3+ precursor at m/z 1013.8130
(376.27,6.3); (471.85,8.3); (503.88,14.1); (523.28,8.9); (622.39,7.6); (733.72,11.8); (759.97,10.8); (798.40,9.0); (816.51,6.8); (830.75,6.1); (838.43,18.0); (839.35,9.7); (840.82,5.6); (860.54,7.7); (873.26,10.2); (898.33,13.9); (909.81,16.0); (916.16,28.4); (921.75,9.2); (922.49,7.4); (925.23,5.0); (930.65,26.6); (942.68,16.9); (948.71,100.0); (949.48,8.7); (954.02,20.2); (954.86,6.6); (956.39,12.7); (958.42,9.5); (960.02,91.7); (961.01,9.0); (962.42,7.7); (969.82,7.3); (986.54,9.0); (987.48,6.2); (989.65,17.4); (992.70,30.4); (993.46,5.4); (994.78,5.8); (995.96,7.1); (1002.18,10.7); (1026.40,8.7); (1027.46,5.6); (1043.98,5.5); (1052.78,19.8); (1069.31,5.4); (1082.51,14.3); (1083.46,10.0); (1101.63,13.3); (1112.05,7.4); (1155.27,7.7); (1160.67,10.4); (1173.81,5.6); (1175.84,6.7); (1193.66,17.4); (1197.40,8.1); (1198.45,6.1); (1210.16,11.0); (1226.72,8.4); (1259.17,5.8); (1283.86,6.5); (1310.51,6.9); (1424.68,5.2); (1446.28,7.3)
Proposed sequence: [TMT6plex]-SSRPSM[Oxidation]DSEGGS[Phospho]LLLDEDSEVFK[TMT6plex] (likely); [TMT6plex]-SSRPSM[Oxidation]DS[Phospho]EGGSLLLDEDSEVFK[TMT6plex] (unlikely)
The peaks do not settle the modification site.
Protein match: PDZ and LIM domain protein 2 (PDLIM2, Q96JY6)
Species: Homo sapiens
Ion assignments for the leading candidate:
503.88  b(7)++
523.28  y(2)
622.39  y(3)
759.97  b(13)-H3PO4++ or y(11)-H2O++
816.51  b(14)-H3PO4++
838.43  y(5)
839.35  y(5) isotope
860.54  y(14)-H3PO4++
873.26  b(15)-H3PO4++ or b(6)-H2O
909.81  y(14)++
921.75  b(15)++
925.23  y(15)-H3PO4++
930.65  b(16)-H3PO4++
994.78  b(17)-H3PO4++
1043.98  b(17)++
1052.78  b(18)-H3PO4++
1082.51  y(7)
1083.46  y(7) isotope
1101.63  b(18)++
1160.67  b(20)-H3PO4++
1197.40  y(8)
1198.45  y(8) isotope
1259.17  b(21)++
1283.86  b(22)-H3PO4++

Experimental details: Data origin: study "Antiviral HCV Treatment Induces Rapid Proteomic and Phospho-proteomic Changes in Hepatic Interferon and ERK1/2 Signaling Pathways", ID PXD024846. Species: Homo sapiens. Recorded for this sample: material: liver biopsy; clinical group: chronic hepatitis C virus infection; treatment: before and after direct-acting antiviral therapy mixed in TMT plex. Instrument of acquisition: Orbitrap Fusion. MS2 resolution: low (0.5 m/z tolerance).